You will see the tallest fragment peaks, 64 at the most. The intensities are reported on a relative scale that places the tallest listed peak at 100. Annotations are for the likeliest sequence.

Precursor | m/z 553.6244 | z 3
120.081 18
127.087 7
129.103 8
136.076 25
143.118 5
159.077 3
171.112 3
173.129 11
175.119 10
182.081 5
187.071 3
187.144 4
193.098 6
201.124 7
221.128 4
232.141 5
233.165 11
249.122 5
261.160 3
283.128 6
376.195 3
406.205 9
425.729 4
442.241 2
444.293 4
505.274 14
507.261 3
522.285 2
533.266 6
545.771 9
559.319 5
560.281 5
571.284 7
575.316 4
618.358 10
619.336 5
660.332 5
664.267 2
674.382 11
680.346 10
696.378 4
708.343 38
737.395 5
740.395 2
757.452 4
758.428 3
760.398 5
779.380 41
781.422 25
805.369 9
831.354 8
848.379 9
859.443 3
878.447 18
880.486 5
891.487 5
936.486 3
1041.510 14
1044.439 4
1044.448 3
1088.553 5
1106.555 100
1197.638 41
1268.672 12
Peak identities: 136.08 imm(Y) | 143.12 a1 | 171.11 b1 | 175.12 y1 | 232.14 y2 | 406.21 y4 | 442.24 b3 | 505.27 y5 | 571.28 b4 | 618.36 y6 | 680.35 a5 | 708.34 b5 | 779.38 b6 | 781.42 y7 | 878.45 b7 | 880.49 y8 | 1041.51 b8
Peptide call: (cam)-LRDEHAVYLVSSGR
Confidence: moderate
Lower-ranked matches: LRD(cam)EHAVYLVSSGR (very weak)
Localization is not certain.
From protein: Aromatic-amino-acid aminotransferase (phhC, P43336)
Position in protein: 362-375
Organism: Pseudomonas aeruginosa
Precursor neutral mass: 1657.851 Da

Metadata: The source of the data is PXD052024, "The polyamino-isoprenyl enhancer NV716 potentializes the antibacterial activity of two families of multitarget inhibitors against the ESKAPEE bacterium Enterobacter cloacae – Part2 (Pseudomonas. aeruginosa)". The sample was obtained from Pseudomonas aeruginosa BWHPSA046. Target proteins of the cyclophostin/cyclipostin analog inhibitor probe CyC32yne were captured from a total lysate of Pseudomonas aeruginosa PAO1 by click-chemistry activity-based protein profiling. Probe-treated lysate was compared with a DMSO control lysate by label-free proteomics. Recorded for this sample: strain: PAO1; material: total cell lysate; extract: streptavidin enrichment of desthiobiotin-clicked proteins. Cleaved with trypsin. Run on Q Exactive Plus. Note that fragments of known charge are reported as if singly charged.